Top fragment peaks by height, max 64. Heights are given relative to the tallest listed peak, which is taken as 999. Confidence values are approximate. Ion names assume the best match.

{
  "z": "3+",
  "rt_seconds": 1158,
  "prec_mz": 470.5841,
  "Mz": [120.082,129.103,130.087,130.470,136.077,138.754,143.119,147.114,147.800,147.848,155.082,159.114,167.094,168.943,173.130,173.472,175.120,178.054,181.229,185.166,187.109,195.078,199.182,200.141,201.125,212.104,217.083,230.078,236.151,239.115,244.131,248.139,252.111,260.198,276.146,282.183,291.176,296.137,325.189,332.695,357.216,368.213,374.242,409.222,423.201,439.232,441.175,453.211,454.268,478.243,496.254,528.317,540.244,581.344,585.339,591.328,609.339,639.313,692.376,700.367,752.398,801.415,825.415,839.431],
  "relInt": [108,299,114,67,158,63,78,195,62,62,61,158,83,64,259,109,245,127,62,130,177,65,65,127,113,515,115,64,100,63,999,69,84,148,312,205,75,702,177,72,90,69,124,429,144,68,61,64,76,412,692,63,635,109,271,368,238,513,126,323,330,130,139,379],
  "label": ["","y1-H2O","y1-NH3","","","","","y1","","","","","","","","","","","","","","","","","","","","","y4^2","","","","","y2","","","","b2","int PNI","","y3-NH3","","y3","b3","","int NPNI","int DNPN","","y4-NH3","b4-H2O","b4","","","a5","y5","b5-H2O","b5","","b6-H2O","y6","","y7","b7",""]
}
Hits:
* [Carbamidomethyl]-THLSLTDNPNIK: tentative, 55%
* TH[Carbamidomethyl]LSLTDNPNIK: doubtful, 15%
Observed mass: 1408.730 Da

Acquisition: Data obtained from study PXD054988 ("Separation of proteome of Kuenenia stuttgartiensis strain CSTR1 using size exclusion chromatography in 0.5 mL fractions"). The analysed material came from Candidatus Kuenenia stuttgartensis. The sample: run type: fraction series; strain: CSTR1; material: cell extract; extract: size exclusion fraction F4 (0.5 mL); fraction: F4. The sample was digested using trypsin. Setup: Orbitrap Fusion, HCD.